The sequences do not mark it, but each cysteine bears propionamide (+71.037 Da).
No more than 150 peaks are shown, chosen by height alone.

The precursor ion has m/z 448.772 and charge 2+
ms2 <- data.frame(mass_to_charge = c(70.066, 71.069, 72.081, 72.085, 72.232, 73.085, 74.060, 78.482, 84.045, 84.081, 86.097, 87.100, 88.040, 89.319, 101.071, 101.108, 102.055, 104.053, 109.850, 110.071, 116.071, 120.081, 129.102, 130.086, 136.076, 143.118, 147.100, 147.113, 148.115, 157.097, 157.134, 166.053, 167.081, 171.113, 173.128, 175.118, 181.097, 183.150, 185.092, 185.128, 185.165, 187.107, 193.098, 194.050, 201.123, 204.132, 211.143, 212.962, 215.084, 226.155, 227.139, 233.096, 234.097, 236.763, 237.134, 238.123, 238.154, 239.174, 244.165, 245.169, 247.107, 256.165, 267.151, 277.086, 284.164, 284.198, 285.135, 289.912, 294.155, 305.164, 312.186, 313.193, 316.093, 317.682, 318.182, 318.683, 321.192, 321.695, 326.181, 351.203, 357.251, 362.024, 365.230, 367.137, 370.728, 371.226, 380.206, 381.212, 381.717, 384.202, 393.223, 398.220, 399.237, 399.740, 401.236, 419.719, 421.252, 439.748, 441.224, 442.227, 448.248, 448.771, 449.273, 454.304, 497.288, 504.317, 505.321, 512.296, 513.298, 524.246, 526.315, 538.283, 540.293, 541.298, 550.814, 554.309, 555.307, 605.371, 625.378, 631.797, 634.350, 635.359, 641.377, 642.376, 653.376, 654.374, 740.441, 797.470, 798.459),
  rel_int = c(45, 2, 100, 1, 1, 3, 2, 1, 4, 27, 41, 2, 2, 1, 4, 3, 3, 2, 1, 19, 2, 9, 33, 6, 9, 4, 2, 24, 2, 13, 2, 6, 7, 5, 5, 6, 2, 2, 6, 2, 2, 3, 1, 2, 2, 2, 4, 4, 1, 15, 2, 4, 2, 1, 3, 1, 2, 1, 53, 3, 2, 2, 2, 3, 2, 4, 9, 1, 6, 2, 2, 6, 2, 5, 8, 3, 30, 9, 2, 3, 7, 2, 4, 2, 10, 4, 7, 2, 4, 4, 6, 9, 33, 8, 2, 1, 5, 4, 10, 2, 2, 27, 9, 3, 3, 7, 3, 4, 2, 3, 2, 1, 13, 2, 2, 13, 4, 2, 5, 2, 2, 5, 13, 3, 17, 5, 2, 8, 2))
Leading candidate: VGVHFLPK (confidence 99%)
Share of listed intensity explained: 75%; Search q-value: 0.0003; Protein: Adenosylhomocysteinase (AHCY, Q3MHL4); Protein positions: 381-388; Cleavage: one end was not made by the enzyme; Residues whose order the peaks leave open: none
Assignments: y1 = 147.113, y2 = 244.165, y3 = 357.251, y4 = 504.317, y5 = 641.377, y5^2+ = 321.192, y6 = 740.441, y6^2+ = 370.728, y7 = 797.470, y7^2+ = 399.237, b2 = 157.097, b3 = 256.165, b4 = 393.223, b5 = 540.293, b6 = 653.376, y1-NH3 = 130.086, y2-H2O = 226.155, y2-NH3 = 227.139, b3-H2O = 238.154, a2 = 129.102, a4 = 365.230, a5 = 512.296, a6 = 625.378, parent^2+ = 448.771, internal-LP-CO = 183.150, internal-LP = 211.143, internal-VH = 237.134, internal-HF = 285.135, internal-GVH = 294.155, internal-VHF = 384.202, internal-HFL = 398.220, internal-GVHF = 441.224, internal-VHFL = 497.288, P immonium = 70.066, V immonium = 72.081, K-NH3 immonium = 84.081, L/I immonium = 86.097, K immonium = 101.108, H immonium = 110.071, F immonium = 120.081, P immonium isotope = 71.069, V immonium isotope = 73.085, L/I immonium isotope = 87.100, y1 isotope = 148.115, y2 isotope = 245.169, y5^2+ isotope = 321.695, y6^2+ isotope = 371.226, y7^2+ isotope = 399.740, internal-GVHF isotope = 442.227, parent^2+ isotope = 449.273, y4 isotope = 505.321, a5 isotope = 513.298, b5 isotope = 541.298, y5 isotope = 642.376, b6 isotope = 654.374

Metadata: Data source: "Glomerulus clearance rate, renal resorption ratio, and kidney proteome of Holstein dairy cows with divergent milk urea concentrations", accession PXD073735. In terms of species, the sample is from Bos taurus. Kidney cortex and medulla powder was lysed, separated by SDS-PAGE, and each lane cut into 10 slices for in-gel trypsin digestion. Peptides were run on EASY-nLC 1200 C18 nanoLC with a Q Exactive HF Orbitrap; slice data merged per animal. Recorded for this sample: strain: German Holstein; material: kidney cortex and medulla; medium: total mixed ration, 15% crude protein. Proteins were digested with trypsin. The instrument in this experiment was Q Exactive HF.